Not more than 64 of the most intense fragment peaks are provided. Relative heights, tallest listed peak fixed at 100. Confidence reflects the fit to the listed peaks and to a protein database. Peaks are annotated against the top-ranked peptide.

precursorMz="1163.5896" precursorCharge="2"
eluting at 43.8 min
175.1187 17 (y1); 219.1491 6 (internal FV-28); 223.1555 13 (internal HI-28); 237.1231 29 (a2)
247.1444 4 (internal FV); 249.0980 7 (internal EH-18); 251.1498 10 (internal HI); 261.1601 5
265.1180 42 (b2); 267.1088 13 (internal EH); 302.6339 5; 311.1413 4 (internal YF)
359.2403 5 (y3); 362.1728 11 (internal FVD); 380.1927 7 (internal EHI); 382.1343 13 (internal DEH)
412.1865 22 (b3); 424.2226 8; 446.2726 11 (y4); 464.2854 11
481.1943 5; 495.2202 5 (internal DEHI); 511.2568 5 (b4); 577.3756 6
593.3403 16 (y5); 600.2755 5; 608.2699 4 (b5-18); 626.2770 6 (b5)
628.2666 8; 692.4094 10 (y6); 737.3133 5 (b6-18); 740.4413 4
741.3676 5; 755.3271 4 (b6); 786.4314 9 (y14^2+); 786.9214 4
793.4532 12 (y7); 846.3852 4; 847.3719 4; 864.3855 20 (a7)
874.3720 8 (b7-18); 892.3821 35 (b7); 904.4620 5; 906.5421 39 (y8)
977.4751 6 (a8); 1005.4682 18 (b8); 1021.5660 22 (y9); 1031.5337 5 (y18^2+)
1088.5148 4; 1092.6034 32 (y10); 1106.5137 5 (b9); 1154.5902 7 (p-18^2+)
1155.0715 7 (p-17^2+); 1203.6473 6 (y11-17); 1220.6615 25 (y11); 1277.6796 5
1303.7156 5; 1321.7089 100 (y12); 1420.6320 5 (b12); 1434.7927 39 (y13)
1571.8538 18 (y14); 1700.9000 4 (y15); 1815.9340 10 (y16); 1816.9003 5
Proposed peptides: {"TYFVDEHITQADLTVFSALR": "firm"}
Error: +0.2 ppm
Matched intensity: 88%
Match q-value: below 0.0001
Source protein: Eukaryotic translation elongation factor 1 (EmuJ_000113800, A0A087VYS3)
Location: 144-163

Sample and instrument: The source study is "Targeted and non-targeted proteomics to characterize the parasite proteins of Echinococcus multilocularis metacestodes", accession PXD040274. The specimen is from Echinococcus multilocularis. Conditions of this sample: material: metacestode vesicle tissue; method: nanoLC C18, Q Exactive, data-dependent label-free. The enzyme used for digestion was trypsin. Fragment ions were generated by HCD.